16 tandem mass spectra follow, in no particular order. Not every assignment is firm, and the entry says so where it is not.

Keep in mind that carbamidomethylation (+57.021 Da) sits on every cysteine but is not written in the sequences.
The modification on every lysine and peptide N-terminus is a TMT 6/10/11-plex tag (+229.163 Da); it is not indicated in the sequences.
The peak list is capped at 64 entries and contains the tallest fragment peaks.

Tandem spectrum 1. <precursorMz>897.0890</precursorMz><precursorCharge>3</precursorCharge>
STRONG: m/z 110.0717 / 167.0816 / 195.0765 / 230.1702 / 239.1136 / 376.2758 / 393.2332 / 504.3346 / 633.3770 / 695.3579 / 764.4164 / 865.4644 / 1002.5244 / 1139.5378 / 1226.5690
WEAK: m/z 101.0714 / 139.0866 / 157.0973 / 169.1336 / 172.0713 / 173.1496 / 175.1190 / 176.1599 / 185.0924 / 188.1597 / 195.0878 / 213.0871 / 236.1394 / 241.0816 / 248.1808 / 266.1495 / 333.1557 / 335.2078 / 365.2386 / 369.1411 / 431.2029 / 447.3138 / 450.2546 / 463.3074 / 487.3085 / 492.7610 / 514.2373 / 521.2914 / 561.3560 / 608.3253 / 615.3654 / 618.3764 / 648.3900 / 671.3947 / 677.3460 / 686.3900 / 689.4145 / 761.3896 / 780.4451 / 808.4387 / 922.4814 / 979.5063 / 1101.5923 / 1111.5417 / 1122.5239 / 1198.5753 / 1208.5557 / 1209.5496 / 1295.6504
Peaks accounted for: 101.0714 imm Q; 110.0717 imm H; 157.0973 int SP-CO; 167.0816 int SP-H2O; 172.0713 int NG; 185.0924 int SP; 230.1702 cleaved tag; 239.1136 int HT; 365.2386 a1; 376.2758 y1; 393.2332 b1; 450.2546 b2; 487.3085 y2-NH3; 492.7610 y6-H2O²⁺; 504.3346 y2; 521.2914 b3; 608.3253 b4; 615.3654 y3-H2O; 633.3770 y3; 677.3460 b5-H2O; 695.3579 b5; 764.4164 y4; 780.4451 a6; 808.4387 b6; 865.4644 y5; 922.4814 b7; 979.5063 b8; 1002.5244 y6; 1101.5923 y7; 1111.5417 a9; 1139.5378 b9; 1198.5753 a10; 1208.5557 b10-H2O; 1209.5496 b10-NH3; 1226.5690 b10
ID: YGASSLNGCSPS[+79.9663]PVHTMEQK with an M+1 precursor
Confidence: favoured
Other candidates: YGASSLNGCS[+79.9663]PSPVHTMEQK with an M+1 precursor (outside chance)

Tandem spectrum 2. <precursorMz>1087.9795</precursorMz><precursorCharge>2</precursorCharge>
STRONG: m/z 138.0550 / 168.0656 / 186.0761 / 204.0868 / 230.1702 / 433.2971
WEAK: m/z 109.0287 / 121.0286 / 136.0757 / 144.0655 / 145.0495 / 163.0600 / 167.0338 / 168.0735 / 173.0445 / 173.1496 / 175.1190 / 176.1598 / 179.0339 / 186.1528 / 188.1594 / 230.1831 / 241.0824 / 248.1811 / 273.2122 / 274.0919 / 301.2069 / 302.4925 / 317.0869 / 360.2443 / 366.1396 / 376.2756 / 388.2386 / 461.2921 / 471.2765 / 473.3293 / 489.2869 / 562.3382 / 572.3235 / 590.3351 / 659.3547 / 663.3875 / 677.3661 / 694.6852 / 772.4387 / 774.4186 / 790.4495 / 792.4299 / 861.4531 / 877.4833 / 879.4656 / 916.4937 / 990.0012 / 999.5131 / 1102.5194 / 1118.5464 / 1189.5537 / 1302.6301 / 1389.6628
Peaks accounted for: 230.1702 cleaved tag; 273.2122 a1; 301.2069 b1; 360.2443 a2; 376.2756 y1; 388.2386 b2; 433.2971 y2; 461.2921 a3; 471.2765 b3-H2O; 489.2869 b3; 562.3382 y3; 572.3235 b4-H2O; 590.3351 b4; 659.3547 b5-H2O; 663.3875 y4; 677.3661 b5; 772.4387 b6-H2O; 774.4186 y5-H2O; 790.4495 b6; 792.4299 y5; 861.4531 y6-H3PO4; 877.4833 b7; 916.4937 b8-H2O; 1118.5464 b10-H3PO4
ID: ASTTSLSGS[+79.9663]DS[+79.9663]ETEGK
Confidence: favoured
Other candidates: ASTTSLS[+79.9663]GSDS[+79.9663]ETEGK (outside chance)

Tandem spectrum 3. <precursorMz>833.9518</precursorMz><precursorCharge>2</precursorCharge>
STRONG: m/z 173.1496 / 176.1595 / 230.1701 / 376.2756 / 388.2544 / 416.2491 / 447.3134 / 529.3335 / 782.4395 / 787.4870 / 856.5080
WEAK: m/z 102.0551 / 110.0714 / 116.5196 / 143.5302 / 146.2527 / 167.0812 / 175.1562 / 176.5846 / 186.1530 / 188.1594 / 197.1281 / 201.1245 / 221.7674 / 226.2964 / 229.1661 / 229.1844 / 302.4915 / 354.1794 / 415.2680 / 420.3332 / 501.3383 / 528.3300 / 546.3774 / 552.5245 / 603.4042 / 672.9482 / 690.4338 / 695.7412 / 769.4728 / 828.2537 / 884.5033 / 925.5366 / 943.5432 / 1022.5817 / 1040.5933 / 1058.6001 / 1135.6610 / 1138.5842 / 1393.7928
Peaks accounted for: 230.1701 cleaved tag; 376.2756 y1; 388.2544 a1; 416.2491 b1; 447.3134 y2; 501.3383 a2; 529.3335 b2; 546.3774 y3; 603.4042 y4; 690.4338 y5; 769.4728 y6-H2O; 782.4395 b5-H3PO4; 787.4870 y6; 856.5080 y7-H3PO4; 943.5432 y8-H3PO4; 1040.5933 y9-H3PO4
ID: WLPSS[+79.9663]PSGVAK
Confidence: probable
Matched intensity: 78%
Bond coverage: 8 of 10

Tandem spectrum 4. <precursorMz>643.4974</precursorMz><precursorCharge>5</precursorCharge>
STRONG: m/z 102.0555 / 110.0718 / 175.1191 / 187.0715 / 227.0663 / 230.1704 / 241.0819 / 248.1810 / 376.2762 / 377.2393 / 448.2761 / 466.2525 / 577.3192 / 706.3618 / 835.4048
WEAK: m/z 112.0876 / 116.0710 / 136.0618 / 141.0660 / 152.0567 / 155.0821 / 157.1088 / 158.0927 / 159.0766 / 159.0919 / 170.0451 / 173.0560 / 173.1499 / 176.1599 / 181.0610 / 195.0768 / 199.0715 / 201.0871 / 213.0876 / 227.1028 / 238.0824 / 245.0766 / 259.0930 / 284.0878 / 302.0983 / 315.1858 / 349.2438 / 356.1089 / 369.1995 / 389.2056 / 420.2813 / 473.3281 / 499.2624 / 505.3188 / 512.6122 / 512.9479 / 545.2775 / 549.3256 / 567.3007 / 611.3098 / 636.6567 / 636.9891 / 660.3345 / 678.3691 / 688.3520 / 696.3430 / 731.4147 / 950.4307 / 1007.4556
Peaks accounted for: 102.0555 imm E; 110.0718 imm H; 112.0876 imm R-NH3; 155.0821 int PG; 157.1088 y1-H2O; 158.0927 y1-NH3; 159.0766 int GE-CO; 173.0560 int DG; 175.1191 y1; 187.0715 int GE; 201.0871 int AE; 227.0663 int ED-H2O; 230.1704 cleaved tag; 241.0819 int EE-H2O; 245.0766 int ED; 259.0930 int EE; 284.0878 int EDG-H2O; 302.0983 int EDG; 349.2438 a1; 369.1995 y3; 377.2393 b1; 420.2813 a2; 448.2761 b2; 466.2525 y4; 545.2775 y11³⁺; 549.3256 a3; 567.3007 y5; 577.3192 b3; 678.3691 a4; 688.3520 b4-H2O; 696.3430 y6; 706.3618 b4; 835.4048 b5; 950.4307 b6; 1007.4556 b7
ID: FAEEEDGEAGAEDKRS[+79.9663]QEETPGHR with an M+1 precursor
Confidence: secure
Matched intensity: 75%
Bond coverage: 13 of 23

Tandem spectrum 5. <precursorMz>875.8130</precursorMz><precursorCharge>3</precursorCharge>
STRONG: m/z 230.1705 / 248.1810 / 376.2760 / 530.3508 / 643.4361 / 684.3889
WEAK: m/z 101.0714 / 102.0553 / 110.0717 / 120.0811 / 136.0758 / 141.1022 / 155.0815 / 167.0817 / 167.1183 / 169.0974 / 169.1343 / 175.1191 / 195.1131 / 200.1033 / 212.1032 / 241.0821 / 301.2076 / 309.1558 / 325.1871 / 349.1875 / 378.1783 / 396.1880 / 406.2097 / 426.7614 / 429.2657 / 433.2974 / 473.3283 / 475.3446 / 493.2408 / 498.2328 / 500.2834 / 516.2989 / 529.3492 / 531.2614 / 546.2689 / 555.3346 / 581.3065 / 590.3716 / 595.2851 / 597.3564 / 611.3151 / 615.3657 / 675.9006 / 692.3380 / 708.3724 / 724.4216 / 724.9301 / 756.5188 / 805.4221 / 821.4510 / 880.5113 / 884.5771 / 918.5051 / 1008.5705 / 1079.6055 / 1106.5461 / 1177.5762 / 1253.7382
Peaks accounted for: none made
ID: unidentified

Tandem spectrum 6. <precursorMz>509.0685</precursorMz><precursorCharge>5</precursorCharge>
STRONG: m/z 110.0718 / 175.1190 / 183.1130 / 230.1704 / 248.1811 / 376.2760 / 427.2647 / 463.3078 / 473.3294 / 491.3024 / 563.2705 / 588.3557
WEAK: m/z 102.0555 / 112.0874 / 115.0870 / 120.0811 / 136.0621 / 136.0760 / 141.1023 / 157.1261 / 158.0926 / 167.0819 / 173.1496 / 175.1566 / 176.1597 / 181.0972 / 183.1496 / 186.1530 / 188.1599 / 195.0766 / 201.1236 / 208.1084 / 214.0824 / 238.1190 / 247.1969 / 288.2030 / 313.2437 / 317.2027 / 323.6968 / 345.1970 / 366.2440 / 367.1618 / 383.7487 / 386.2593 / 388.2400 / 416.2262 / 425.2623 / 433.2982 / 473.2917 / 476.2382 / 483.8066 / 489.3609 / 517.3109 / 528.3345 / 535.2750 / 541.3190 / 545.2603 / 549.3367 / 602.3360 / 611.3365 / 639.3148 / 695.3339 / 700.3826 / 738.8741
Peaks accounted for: none made
ID: not identified

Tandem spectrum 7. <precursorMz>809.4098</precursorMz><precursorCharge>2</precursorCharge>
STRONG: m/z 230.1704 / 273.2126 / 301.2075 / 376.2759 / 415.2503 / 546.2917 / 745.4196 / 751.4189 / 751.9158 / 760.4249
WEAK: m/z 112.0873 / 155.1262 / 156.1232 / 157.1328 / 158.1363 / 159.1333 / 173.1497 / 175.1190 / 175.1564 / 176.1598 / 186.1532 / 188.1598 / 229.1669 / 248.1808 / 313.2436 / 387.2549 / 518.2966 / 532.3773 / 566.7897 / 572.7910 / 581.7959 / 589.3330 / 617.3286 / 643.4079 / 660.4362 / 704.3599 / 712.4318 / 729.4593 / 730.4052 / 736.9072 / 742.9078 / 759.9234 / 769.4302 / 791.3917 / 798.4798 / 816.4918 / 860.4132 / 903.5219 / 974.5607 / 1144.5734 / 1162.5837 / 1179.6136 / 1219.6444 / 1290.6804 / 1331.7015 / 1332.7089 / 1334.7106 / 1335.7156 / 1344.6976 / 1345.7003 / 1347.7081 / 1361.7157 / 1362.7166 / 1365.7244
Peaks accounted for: 112.0873 imm R-NH3; 230.1704 cleaved tag; 273.2126 a1; 301.2075 b1; 376.2759 y1; 387.2549 a2; 415.2503 b2; 518.2966 a3; 532.3773 y2; 546.2917 b3; 572.7910 b9-H3PO4²⁺; 589.3330 a4; 617.3286 b4; 643.4079 y3-NH3; 660.4362 y3; 704.3599 b5; 729.4593 y4-H3PO4; 760.4249 precursor-H3PO4²⁺; 791.3917 b6; 816.4918 y5-H3PO4; 860.4132 b7-H3PO4; 903.5219 y6-H3PO4; 974.5607 y7-H3PO4; 1144.5734 b9-H3PO4; 1219.6444 y9-H3PO4
ID: ANMASSS[+79.9663]QRK
Confidence: secure
Matched intensity: 59%
Bond coverage: 9 of 9

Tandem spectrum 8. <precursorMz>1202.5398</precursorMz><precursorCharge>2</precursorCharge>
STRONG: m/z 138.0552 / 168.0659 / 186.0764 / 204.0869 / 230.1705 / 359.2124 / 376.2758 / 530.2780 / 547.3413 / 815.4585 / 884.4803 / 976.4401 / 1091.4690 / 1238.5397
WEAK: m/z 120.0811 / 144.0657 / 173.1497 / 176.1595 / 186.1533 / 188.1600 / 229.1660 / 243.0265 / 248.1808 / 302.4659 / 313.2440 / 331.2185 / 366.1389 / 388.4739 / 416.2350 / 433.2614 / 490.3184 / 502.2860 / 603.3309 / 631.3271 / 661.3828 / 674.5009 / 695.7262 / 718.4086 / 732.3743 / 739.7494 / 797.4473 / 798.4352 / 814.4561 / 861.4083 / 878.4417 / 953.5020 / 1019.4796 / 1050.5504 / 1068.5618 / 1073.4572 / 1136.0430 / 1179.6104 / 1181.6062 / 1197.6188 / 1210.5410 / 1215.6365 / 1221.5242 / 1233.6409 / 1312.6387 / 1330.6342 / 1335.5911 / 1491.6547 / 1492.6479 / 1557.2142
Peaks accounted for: 120.0811 imm F; 230.1705 cleaved tag; 331.2185 a1; 359.2124 b1; 376.2758 y1; 416.2350 b2; 490.3184 y2; 502.2860 a3; 530.2780 b3; 547.3413 y3; 603.3309 a4; 631.3271 b4; 661.3828 y4; 718.4086 y5; 732.3743 b5; 798.4352 y6-NH3; 815.4585 y6; 861.4083 b6; 884.4803 y7-H3PO4; 976.4401 b7; 1068.5618 y9-H3PO4; 1073.4572 b8-H2O; 1091.4690 b8; 1210.5410 a9; 1215.6365 y10-H3PO4; 1238.5397 b9; 1335.5911 b10; 1491.6547 b12-H3PO4; 1492.6479 b12-H3PO4+i
ID: EGNTTEDDFPSS[+79.9663]PGNGNK
Confidence: probable
Matched intensity: 62%
Bond coverage: 16 of 17

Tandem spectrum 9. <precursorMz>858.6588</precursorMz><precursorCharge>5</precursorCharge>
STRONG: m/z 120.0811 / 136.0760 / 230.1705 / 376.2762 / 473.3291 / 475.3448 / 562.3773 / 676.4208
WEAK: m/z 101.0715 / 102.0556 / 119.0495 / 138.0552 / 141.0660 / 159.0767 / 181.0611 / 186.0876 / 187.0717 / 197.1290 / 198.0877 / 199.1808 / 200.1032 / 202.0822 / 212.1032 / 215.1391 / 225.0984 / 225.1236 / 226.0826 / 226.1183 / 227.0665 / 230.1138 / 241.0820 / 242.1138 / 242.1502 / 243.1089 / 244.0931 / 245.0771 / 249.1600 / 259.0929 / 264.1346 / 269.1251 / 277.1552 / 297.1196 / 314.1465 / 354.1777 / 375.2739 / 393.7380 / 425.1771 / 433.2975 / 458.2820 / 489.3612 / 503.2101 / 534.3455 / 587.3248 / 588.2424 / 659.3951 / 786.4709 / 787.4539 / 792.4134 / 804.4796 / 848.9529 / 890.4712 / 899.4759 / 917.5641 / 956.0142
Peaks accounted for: none made
ID: no confident match

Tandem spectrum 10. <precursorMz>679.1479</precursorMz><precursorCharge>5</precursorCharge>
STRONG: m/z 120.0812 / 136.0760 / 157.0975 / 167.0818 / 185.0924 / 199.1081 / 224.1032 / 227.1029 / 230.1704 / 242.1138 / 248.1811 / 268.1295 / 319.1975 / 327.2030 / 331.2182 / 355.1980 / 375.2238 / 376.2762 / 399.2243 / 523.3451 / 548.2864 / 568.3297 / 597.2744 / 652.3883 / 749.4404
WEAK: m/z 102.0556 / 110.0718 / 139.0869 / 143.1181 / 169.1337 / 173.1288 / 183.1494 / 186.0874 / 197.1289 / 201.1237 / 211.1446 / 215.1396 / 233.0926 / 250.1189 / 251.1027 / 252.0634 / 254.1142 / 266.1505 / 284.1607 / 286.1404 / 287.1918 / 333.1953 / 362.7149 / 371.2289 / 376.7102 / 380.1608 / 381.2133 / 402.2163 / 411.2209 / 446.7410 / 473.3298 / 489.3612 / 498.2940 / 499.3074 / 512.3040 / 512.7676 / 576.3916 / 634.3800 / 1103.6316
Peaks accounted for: none made
ID: unassigned

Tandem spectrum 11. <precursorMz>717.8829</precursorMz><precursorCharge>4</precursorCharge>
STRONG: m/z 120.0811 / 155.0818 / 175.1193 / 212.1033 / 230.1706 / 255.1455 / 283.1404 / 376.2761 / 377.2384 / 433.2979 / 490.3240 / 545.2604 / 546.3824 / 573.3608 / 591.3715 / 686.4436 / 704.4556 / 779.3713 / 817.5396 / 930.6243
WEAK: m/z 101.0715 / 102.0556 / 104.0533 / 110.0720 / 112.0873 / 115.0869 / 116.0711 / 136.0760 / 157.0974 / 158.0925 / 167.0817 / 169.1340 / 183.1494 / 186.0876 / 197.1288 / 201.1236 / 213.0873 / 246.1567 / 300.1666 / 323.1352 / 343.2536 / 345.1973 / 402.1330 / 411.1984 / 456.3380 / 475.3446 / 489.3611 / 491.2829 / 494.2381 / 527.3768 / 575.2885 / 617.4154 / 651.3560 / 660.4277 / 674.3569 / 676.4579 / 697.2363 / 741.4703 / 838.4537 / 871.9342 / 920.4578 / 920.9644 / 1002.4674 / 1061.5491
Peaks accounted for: none made
ID: unassigned

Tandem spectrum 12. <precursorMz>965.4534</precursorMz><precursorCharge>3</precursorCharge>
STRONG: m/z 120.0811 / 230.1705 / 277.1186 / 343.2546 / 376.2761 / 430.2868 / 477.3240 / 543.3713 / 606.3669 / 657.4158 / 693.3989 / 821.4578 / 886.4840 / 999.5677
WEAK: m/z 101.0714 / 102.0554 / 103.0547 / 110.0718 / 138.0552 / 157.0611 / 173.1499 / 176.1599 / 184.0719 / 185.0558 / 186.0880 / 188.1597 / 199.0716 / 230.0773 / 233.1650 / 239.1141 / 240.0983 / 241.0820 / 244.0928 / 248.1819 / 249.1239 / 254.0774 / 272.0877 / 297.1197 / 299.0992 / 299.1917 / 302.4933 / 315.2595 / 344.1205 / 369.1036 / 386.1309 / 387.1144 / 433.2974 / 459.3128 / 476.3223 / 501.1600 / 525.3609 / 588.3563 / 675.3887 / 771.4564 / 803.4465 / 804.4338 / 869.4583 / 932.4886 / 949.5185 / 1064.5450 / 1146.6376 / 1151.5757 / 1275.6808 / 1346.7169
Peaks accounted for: none made
ID: unassigned

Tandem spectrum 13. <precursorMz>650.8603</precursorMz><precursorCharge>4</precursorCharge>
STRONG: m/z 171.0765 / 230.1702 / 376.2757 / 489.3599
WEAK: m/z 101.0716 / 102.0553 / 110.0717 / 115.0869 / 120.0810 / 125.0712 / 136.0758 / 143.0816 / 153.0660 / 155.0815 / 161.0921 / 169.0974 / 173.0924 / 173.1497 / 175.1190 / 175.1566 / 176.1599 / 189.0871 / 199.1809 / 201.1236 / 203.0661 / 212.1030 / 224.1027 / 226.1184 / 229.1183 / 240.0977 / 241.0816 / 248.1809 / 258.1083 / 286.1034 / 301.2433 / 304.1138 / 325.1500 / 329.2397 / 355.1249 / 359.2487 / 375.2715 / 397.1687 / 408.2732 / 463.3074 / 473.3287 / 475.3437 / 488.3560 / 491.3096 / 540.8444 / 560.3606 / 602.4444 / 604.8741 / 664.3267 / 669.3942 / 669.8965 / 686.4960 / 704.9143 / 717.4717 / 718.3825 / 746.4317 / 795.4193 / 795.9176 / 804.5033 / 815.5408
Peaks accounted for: 101.0716 imm Q; 102.0553 imm E; 155.0815 int AT-H2O; 161.0921 int TS-CO; 171.0765 int TS-H2O; 173.0924 int AT; 189.0871 int TS; 201.1236 int DI-CO; 203.0661 int SD; 229.1183 int DI; 230.1702 cleaved tag; 240.0977 int QE-H2O; 258.1083 int QE; 286.1034 int TSD-H2O; 301.2433 a1; 304.1138 int TSD; 329.2397 b1; 376.2757 y1; 408.2732 b3²⁺; 489.3599 y2; 491.3096 b5-H3PO4²⁺; 540.8444 b6-H3PO4²⁺; 602.4444 y3; 604.8741 b7-H3PO4²⁺; 669.3942 b8-H3PO4²⁺; 669.8965 b8-H3PO4²⁺+i; 686.4960 b2; 704.9143 b9-H3PO4²⁺; 717.4717 y4; 718.3825 b8²⁺; 795.4193 b10-H2O²⁺; 795.9176 b10-NH3²⁺; 804.5033 y5; 815.5408 b3
ID: VKEPS[+79.9663]VQEATSTSDILK with an M+1 precursor
Confidence: secure
Matched intensity: 78%
Bond coverage: 9 of 16

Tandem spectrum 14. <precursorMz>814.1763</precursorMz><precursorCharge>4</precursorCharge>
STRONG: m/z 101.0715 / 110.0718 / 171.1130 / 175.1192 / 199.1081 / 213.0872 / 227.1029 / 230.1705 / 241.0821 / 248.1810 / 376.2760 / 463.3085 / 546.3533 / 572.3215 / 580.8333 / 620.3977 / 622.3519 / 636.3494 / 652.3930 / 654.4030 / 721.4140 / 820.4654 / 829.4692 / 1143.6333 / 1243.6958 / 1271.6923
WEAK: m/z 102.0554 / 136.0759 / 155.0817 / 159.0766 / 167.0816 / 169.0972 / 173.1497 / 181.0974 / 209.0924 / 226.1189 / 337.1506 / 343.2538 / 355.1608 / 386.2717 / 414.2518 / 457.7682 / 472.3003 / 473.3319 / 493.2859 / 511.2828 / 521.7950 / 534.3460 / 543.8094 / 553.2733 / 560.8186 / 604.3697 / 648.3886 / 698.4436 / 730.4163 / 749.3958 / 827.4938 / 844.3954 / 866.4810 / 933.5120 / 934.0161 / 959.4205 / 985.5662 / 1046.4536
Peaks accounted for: none made
ID: unassigned

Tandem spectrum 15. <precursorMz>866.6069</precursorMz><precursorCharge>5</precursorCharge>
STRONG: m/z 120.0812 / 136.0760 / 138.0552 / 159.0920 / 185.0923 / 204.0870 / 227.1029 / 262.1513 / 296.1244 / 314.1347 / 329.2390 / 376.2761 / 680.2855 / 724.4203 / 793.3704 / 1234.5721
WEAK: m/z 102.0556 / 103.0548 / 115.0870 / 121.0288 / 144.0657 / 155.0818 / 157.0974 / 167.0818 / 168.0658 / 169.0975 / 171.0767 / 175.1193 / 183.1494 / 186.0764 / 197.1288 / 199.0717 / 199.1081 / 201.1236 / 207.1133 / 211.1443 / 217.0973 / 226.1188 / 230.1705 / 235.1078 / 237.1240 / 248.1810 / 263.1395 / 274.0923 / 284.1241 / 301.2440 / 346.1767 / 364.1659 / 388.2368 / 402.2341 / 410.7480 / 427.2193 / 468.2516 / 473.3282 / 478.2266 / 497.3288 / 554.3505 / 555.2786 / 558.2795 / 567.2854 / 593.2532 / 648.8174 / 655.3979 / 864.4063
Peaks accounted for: none made
ID: no confident match

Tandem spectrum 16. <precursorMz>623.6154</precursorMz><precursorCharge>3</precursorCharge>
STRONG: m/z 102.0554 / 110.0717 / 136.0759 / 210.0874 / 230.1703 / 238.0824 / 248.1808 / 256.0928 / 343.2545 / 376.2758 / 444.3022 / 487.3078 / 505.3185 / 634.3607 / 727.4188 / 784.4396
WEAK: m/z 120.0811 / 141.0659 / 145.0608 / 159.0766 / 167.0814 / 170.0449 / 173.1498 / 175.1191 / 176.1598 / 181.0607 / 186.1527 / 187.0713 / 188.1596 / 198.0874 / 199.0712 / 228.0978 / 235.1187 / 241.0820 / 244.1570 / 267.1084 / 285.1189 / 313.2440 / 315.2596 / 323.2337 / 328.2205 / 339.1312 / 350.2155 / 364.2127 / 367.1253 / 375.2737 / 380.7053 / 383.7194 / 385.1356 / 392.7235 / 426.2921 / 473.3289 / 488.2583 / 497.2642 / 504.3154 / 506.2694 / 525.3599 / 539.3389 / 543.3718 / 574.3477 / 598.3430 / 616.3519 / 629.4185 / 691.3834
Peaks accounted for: 102.0554 imm E; 159.0766 int GE-CO; 187.0713 int GE; 230.1703 cleaved tag; 244.1570 y2-H2O²⁺; 315.2596 a1; 343.2545 b1; 376.2758 y1; 380.7053 y5-H3PO4²⁺; 426.2921 b2-H2O; 444.3022 b2; 487.3078 y2-H2O; 505.3185 y2; 525.3599 b3-H2O; 543.3718 b3; 616.3519 y3-H2O; 634.3607 y3; 691.3834 y4; 727.4188 b5-H3PO4; 784.4396 b6-H3PO4
ID: LTVS[+79.9663]DGES[+79.9663]GEEK
Confidence: secure
Matched intensity: 61%
Bond coverage: 7 of 11

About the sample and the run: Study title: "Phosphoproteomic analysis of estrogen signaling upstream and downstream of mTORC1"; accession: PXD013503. The sample under study is from Homo sapiens. Instrument | Q Exactive.